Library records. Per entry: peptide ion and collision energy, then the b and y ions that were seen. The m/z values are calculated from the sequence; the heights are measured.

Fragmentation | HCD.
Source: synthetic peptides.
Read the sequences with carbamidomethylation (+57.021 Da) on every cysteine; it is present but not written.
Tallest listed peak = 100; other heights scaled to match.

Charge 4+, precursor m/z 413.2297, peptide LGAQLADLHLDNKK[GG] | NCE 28
171.113 / 28 "b2"
242.150 / 19 "b3"
261.156 / 2 "y1"
327.854 / 2 "y7^3"
370.208 / 53 "b4"
389.251 / 7 "y2"
389.875 / 3 "y9^3"
434.735 / 56 "y6^2"
483.293 / 20 "b5"
491.277 / 44 "y7^2"
503.294 / 12 "y3"
548.791 / 66 "y8^2"
584.309 / 100 "y9^2"
618.321 / 29 "y4"
640.852 / 44 "y10^2"
704.881 / 6 "y11^2"
731.405 / 45 "y5"
740.399 / 12 "y12^2"
868.464 / 17 "y6"
981.548 / 3 "y7"
1096.575 / 2 "y8"

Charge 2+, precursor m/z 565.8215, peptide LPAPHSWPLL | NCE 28
132.102 / 28 "y1"
211.144 / 47 "b2"
245.186 / 9 "y2"
282.181 / 7 "b3"
342.239 / 74 "y3"
395.206 / 30 "b7^2"
443.732 / 100 "b8^2"
500.274 / 43 "b9^2"
509.279 / 72 "y9^2"
516.293 / 9 "b5"
528.318 / 9 "y4"
603.325 / 9 "b6"
615.350 / 2 "y5"
752.409 / 5 "y6"
789.404 / 92 "b7"
849.462 / 16 "y7"
886.457 / 22 "b8"
920.499 / 18 "y8"
999.541 / 39 "b9"
1017.552 / 22 "y9"

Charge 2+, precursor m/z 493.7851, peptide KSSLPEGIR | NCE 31
175.119 / 6 "y1"
216.134 / 6 "b2"
286.164 / 2 "y5^2"
303.166 / 2 "b3"
345.224 / 12 "y3"
416.250 / 5 "b4"
474.267 / 3 "y4"
571.320 / 78 "y5"
684.404 / 11 "y6"
699.367 / 1 "b7"
771.436 / 50 "y7"
858.468 / 100 "y8"

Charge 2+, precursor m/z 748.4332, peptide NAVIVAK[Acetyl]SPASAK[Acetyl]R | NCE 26
175.119 / 5 "y1"
186.087 / 19 "b2"
285.156 / 94 "b3"
345.224 / 4 "y2"
398.240 / 51 "b4"
416.262 / 4 "y3"
464.764 / 2 "y8^2"
497.308 / 22 "b5"
500.283 / 5 "y9^2"
503.294 / 7 "y4"
540.806 / 1 "b11^2"
549.817 / 5 "y10^2"
568.345 / 13 "b6"
574.331 / 3 "y5"
606.359 / 8 "y11^2"
655.893 / 3 "y12^2"
671.383 / 69 "y6"
738.451 / 12 "b7"
758.416 / 96 "y7"
825.483 / 9 "b8"
928.521 / 58 "y8"
999.558 / 100 "y9"
1080.605 / 2 "b11"
1098.627 / 93 "y10"
1211.711 / 59 "y11"
1310.779 / 4 "y12"
1321.747 / 1 "b13"

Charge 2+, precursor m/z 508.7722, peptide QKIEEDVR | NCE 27
175.119 / 4 "y1"
257.161 / 4 "b2"
274.187 / 100 "y2"
370.245 / 8 "b3"
380.695 / 1 "y6^2"
389.214 / 8 "y3"
444.743 / 7 "y7^2"
518.257 / 14 "y4"
647.299 / 35 "y5"
743.357 / 14 "b6"
760.384 / 55 "y6"
888.479 / 1 "y7"

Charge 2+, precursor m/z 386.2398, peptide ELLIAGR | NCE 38
175.119 / 46 "y1"
232.140 / 20 "y2"
243.134 / 18 "b2"
303.178 / 100 "y3"
416.262 / 88 "y4"
529.346 / 60 "y5"
642.430 / 2 "y6"

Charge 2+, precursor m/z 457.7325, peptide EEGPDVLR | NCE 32
175.119 / 28 "y1"
259.092 / 7 "b2"
288.203 / 54 "y2"
300.179 / 55 "y5^2"
328.690 / 17 "y6^2"
387.271 / 44 "y3"
502.298 / 70 "y4"
599.351 / 31 "y5"
656.373 / 100 "y6"
785.415 / 7 "y7"